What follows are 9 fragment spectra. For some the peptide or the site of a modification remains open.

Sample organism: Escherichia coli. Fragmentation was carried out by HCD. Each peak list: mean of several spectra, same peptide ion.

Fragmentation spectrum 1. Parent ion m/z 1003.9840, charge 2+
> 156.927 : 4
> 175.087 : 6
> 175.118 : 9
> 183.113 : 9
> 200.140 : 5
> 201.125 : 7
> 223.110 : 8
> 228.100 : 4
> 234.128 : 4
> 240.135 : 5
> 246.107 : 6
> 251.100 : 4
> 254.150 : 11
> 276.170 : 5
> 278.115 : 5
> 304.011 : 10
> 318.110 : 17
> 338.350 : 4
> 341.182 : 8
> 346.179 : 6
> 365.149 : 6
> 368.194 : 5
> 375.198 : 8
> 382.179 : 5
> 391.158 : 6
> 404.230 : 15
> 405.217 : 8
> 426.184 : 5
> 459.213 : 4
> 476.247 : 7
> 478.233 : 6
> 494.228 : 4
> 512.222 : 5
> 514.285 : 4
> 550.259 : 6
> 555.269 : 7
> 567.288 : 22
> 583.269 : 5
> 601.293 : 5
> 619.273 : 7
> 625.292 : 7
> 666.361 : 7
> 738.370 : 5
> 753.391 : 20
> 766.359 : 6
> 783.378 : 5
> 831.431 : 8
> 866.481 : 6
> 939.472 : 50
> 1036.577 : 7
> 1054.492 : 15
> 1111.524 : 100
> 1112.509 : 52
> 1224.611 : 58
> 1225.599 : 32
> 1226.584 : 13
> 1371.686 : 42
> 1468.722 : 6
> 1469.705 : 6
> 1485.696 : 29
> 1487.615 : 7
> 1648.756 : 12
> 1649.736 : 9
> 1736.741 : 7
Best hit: LSASYNFLGDWSVYGTAR
Assignment confidence: 99%
Assigned peaks: {"y(1) +R": 175.118, "y(4) +GTA": 404.230, "y(5) +Y": 567.288, "y(6) +V": 666.361, "y(7) +S": 753.391, "y(8) +W": 939.472, "y(9) +D": 1054.492, "y(10) +G": 1111.524, "y(11) +L": 1224.611, "y(12) +F": 1371.686, "y(13) +N": 1485.696, "y(14) +Y": 1648.756, "b(2) +LS": 201.125, "b(7)": 783.378, "y(5)-NH3": 550.259, "y(13)-NH3": 1468.722, "b(2)-H2O": 183.113, "b(3)-H2O": 254.150, "b(4)-H2O": 341.182, "b(6)-NH3": 619.273, "b(7)-NH3": 766.359, "int(SY-CO)": 223.110, "int(SAS-H2O)": 228.100, "int(SAS)": 246.107, "int(SY)": 251.100, "int(YN)": 278.115, "int(SYN)": 365.149, "int(SYNF)": 512.222, "y(10) isotope": 1112.509, "y(11) isotope": 1225.599, "y(11) 2nd isotope": 1226.584, "y(13)-NH3 isotope": 1469.705, "y(14) isotope": 1649.736}

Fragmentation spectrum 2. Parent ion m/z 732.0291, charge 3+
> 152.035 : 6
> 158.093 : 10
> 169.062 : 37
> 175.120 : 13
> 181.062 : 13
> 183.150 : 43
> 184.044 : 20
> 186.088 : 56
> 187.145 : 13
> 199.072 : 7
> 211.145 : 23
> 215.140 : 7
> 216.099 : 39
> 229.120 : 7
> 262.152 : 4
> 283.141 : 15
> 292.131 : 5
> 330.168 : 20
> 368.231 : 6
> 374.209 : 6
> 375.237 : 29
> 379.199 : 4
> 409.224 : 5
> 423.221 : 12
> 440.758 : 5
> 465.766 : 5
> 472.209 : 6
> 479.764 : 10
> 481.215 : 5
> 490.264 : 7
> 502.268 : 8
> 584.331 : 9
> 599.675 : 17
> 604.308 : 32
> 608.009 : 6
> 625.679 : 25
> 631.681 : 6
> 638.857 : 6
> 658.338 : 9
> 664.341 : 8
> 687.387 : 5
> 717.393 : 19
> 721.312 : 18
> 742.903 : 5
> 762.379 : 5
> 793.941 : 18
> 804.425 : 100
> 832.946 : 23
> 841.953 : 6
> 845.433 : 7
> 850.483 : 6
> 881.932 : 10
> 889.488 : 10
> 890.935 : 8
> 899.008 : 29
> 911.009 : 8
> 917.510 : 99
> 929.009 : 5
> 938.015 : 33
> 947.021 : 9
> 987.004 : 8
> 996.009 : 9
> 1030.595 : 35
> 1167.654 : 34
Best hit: MAN(deam)PLY(ph)QKHIISINDLSR
Assignment confidence: 99%
Assigned peaks: {"y(1) +R": 175.120, "y(2) +S": 262.152, "y(3) +L": 375.237, "y(4) +D": 490.264, "y(5) +N": 604.308, "y(6) +I": 717.393, "y(7) +S": 804.425, "y(8) +I": 917.510, "y(9) +I": 1030.595, "y(10) +H": 1167.654, "y(10)^2+": 584.331, "y(1)-NH3": 158.093}

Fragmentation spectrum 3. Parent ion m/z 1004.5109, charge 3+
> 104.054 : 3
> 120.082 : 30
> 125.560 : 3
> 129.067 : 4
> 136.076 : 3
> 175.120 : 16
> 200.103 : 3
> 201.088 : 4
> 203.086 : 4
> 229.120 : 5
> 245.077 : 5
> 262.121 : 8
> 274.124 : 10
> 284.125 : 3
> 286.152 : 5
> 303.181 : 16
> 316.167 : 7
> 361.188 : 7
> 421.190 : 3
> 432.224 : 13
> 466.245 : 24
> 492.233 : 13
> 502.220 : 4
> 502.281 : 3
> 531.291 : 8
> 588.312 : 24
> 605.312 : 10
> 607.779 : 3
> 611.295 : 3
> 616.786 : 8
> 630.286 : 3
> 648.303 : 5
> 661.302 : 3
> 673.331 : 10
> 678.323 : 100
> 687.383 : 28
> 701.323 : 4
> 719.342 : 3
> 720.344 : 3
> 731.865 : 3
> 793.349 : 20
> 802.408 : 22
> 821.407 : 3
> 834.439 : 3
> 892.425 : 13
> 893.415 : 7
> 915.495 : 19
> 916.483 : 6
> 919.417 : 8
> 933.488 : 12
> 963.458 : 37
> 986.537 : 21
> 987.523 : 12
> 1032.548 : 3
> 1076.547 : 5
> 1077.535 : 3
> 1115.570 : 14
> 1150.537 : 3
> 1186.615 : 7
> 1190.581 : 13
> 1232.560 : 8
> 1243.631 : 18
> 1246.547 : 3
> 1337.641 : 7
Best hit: MAAFAITQVVLDEATLFNIAVDPDYQR
Assignment confidence: 99%
Assigned peaks: {"y(1) +R": 175.120, "y(2) +Q": 303.181, "y(3) +Y": 466.245, "y(5) +PD": 678.323, "y(6) +D": 793.349, "y(7) +V": 892.425, "y(8) +A": 963.458, "y(9) +I": 1076.547, "y(10) +N": 1190.581, "y(11) +F": 1337.641, "b(2) +MA": 203.086, "b(3) +A": 274.124, "b(4) +F": 421.190, "b(5) +A": 492.233, "b(6) +I": 605.312, "b(8) +TQ": 834.439, "b(9) +V": 933.488, "b(10) +V": 1032.548, "y(2)-NH3": 286.152, "y(5)-NH3": 661.302, "b(9)-H2O": 915.495, "b(9)-NH3": 916.483, "b(12)-NH3": 1243.631, "int(EA)": 201.088, "int(LD)": 229.120, "int(DE)": 245.077, "int(FN)": 262.121, "int(AAFA)": 361.188, "imm M": 104.054, "imm F": 120.082, "imm Y": 136.076, "y(7) isotope": 893.415, "y(9) isotope": 1077.535}

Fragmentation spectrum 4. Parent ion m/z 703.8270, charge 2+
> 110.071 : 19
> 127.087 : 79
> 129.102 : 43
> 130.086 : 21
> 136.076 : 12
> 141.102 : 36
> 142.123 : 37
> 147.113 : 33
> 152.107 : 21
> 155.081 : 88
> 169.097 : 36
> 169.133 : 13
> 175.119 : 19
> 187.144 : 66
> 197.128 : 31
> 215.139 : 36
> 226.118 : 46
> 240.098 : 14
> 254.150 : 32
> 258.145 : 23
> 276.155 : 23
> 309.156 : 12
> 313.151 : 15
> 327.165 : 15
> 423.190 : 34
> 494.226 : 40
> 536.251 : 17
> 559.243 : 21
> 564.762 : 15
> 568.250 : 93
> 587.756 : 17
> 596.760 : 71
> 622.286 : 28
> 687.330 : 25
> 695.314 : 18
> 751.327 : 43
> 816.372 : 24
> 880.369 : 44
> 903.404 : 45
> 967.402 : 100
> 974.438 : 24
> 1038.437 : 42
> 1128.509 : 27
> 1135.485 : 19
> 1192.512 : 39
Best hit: LTGPASEEQAM(ox)EK
Assignment confidence: 99%
Assigned peaks: {"y(1) +K": 147.113, "y(2) +E": 276.155, "y(3) +M(ox)": 423.190, "y(4) +A": 494.226, "y(5) +Q": 622.286, "y(6) +E": 751.327, "y(7) +E": 880.369, "y(8) +S": 967.402, "y(9) +A": 1038.437, "y(10) +P": 1135.485, "y(10)^2+": 568.250, "y(11) +G": 1192.512, "y(11)^2+": 596.760, "b(2) +LT": 215.139, "y(1)-H2O": 129.102, "y(1)-NH3": 130.086, "y(2)-H2O": 258.145, "y(6)-CH4SO": 687.330, "y(7)-CH4SO": 816.372, "y(8)-CH4SO": 903.404, "y(9)-CH4SO": 974.438, "y(10)-CH4SO^2+": 536.251, "y(10)-H2O^2+": 559.243, "y(11)-CH4SO": 1128.509, "y(11)-CH4SO^2+": 564.762, "y(11)-H2O^2+": 587.756, "b(2)-H2O": 197.128, "b(3)-H2O": 254.150, "a(2)": 187.144, "precursor-NH3^2+": 695.314, "int(GP-CO)": 127.087, "int(PA-CO)": 141.102, "int(GP)": 155.081, "int(PA)": 169.097, "int(GPA)": 226.118, "int(GPAS)": 313.151, "int(TGPA)": 327.165}

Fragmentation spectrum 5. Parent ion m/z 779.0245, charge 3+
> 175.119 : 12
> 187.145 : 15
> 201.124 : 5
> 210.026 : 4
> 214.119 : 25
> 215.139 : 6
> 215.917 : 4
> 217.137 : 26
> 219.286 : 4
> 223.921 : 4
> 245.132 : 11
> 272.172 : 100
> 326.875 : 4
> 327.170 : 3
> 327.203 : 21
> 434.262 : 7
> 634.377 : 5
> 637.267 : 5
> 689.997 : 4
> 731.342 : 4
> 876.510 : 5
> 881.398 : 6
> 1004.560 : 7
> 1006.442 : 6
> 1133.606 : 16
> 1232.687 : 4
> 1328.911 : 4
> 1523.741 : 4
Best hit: MIMIDNYIAYTGSMNMVDPR
Assignment confidence: 90%
Assigned peaks: {"y(1) +R": 175.119, "y(2) +P": 272.172, "y(6)": 731.342, "y(9) +GSM": 1006.442, "b(2) +MI": 245.132, "b(7)": 881.398, "a(2)": 217.137}

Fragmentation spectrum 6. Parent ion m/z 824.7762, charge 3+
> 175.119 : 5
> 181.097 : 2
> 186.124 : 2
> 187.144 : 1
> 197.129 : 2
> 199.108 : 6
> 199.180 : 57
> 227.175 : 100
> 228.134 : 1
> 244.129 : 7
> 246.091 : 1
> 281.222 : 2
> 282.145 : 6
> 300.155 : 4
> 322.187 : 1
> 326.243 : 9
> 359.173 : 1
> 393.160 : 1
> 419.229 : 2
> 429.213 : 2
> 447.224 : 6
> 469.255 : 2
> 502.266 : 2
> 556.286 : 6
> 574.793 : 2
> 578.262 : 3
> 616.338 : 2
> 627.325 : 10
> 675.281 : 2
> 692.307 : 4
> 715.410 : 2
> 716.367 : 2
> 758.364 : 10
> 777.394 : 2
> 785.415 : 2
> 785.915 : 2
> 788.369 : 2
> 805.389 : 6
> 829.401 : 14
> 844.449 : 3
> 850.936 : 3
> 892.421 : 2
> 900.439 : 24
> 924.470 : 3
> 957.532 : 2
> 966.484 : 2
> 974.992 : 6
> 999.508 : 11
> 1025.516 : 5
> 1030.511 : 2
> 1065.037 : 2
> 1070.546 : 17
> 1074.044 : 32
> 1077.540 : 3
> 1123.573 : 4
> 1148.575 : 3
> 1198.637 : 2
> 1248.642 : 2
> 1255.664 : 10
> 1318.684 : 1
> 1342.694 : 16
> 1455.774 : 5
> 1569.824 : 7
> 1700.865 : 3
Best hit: LLVPTTFMNLSGKAVAAMASFFR
Assignment confidence: 99%
Assigned peaks: {"y(1) +R": 175.119, "y(2) +F": 322.187, "y(3) +F": 469.255, "y(4) +S": 556.286, "y(5) +A": 627.325, "y(6) +M": 758.364, "y(7) +A": 829.401, "y(8) +A": 900.439, "y(9) +V": 999.508, "y(10) +A": 1070.546, "y(11) +K": 1198.637, "y(12) +G": 1255.664, "y(13) +S": 1342.694, "y(14) +L": 1455.774, "y(15) +N": 1569.824, "y(15)^2+": 785.415, "y(16) +M": 1700.865, "y(16)^2+": 850.936, "y(17)^2+ +F": 924.470, "y(18)^2+ +T": 974.992, "y(19)^2+ +T": 1025.516, "y(20)^2+ +P": 1074.044, "y(20)^3+": 716.367, "y(21)^2+ +V": 1123.573, "b(2) +LL": 227.175, "b(3) +V": 326.243, "y(18)-NH3^2+": 966.484, "y(20)-H2O^2+": 1065.037, "a(2)": 199.180, "int(PT-H2O)": 181.097, "int(GK)": 186.124, "int(VP)": 197.129, "int(PT)": 199.108, "int(NL)": 228.134, "int(MN)": 246.091, "int(PTT-H2O)": 282.145, "int(PTT)": 300.155, "int(MNL)": 359.173, "int(FMN)": 393.160, "int(PTTF)": 447.224, "int(PTTFM)": 578.262, "int(PTTFMN)": 692.307, "y(15)^2+ isotope": 785.915}

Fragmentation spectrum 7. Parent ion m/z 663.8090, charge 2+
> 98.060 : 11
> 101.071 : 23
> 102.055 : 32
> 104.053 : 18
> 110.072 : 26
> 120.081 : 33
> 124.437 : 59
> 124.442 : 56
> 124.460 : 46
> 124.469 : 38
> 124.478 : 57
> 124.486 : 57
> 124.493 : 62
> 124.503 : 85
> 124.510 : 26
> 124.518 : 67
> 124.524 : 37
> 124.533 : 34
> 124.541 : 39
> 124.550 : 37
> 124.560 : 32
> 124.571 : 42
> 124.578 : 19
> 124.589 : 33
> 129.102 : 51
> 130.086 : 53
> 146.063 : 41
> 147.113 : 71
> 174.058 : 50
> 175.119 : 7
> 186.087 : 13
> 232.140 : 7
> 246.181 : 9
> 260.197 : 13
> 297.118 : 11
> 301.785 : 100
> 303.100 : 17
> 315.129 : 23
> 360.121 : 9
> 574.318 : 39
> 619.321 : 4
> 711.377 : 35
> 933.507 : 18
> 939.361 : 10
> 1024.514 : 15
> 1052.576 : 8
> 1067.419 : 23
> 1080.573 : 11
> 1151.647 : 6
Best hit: (ac)-MEGQQHGEQLK
Assignment confidence: 99%
Assigned peaks: {"y(1) +K": 147.113, "y(2) +L": 260.197, "y(5) +GEQ": 574.318, "y(6) +H": 711.377, "y(9) +GQQ": 1024.514, "b(1) +(ac)-M": 174.058, "b(2) +E": 303.100, "b(3) +G": 360.121, "b(8)": 939.361, "b(9) +Q": 1067.419, "y(1)-H2O": 129.102, "y(1)-NH3": 130.086, "a(1)": 146.063, "int(EGQ-H2O)": 297.118, "int(EGQ)": 315.129, "imm Q": 101.071, "imm E": 102.055, "imm M": 104.053, "imm H": 110.072}

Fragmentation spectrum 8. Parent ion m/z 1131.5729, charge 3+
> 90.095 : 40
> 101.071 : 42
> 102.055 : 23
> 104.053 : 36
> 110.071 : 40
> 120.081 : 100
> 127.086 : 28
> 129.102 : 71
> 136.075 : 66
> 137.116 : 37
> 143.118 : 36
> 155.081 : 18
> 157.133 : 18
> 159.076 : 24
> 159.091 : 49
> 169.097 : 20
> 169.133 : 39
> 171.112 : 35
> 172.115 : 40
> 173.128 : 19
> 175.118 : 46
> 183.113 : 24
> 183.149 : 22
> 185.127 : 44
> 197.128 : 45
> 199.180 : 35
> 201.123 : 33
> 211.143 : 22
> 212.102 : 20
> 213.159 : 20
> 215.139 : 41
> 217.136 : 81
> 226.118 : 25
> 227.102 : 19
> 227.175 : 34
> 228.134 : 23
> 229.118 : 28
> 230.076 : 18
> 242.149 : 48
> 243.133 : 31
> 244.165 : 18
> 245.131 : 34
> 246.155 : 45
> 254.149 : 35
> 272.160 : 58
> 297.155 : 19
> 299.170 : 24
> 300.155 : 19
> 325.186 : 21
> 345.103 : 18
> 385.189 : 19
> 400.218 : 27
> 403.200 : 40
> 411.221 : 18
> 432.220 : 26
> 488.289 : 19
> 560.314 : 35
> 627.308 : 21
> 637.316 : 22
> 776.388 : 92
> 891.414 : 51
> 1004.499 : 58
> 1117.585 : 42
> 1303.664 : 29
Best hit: MITGIQITK(ac)AAN(deam)DDLLNSFWLLDSEKGEAR
Assignment confidence: 80%
Assigned peaks: {"y(1) +R": 175.118, "y(2) +A": 246.155, "y(4) +GE": 432.220, "y(5) +K": 560.314, "y(7) +SE": 776.388, "y(8) +D": 891.414, "y(9) +L": 1004.499, "y(10) +L": 1117.585, "y(11) +W": 1303.664, "b(2) +MI": 245.131, "b(4) +TG": 403.200, "b(4)-H2O": 385.189, "a(2)": 217.136, "int(ITG-H2O)": 254.149, "int(ITG)": 272.160, "int(GIQ)": 299.170, "int(TGIQ)": 400.218, "imm Q": 101.071, "imm E": 102.055, "imm M": 104.053, "imm F": 120.081, "imm K(ac)": 143.118, "imm W": 159.091}

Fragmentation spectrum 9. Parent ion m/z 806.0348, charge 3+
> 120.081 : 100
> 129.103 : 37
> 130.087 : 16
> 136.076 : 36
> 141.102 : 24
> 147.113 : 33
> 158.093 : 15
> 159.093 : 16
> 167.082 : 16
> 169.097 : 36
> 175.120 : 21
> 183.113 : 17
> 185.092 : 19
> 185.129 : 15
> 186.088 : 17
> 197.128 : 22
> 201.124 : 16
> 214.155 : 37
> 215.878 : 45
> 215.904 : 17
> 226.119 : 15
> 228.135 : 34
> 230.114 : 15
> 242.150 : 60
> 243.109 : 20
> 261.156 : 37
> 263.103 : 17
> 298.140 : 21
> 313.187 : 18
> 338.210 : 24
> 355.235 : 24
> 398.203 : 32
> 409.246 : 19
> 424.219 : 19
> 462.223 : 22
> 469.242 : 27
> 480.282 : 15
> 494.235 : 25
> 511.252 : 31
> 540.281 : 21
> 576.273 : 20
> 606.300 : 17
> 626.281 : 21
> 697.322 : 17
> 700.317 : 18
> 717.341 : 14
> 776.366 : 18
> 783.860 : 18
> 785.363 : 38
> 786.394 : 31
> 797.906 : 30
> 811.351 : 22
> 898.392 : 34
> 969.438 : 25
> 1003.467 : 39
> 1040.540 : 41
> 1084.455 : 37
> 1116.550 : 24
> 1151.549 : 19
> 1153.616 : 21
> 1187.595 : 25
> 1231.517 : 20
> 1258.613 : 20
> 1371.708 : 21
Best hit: LNSSDSLPSVNAFDASNADSYNK
Assignment confidence: 99%
Assigned peaks: {"y(1) +K": 147.113, "y(2) +N": 261.156, "y(3) +Y": 424.219, "y(4) +S": 511.252, "y(5) +D": 626.281, "y(6) +A": 697.322, "y(7) +N": 811.351, "y(8) +S": 898.392, "y(9) +A": 969.438, "y(10) +D": 1084.455, "y(11) +F": 1231.517, "b(2) +LN": 228.135, "b(7)": 717.341, "y(1)-H2O": 129.103, "y(1)-NH3": 130.087, "b(3)-NH3": 298.140, "b(7)-NH3": 700.317, "int(PSVN)": 398.203, "int(PSVNA)": 469.242, "imm F": 120.081, "imm Y": 136.076}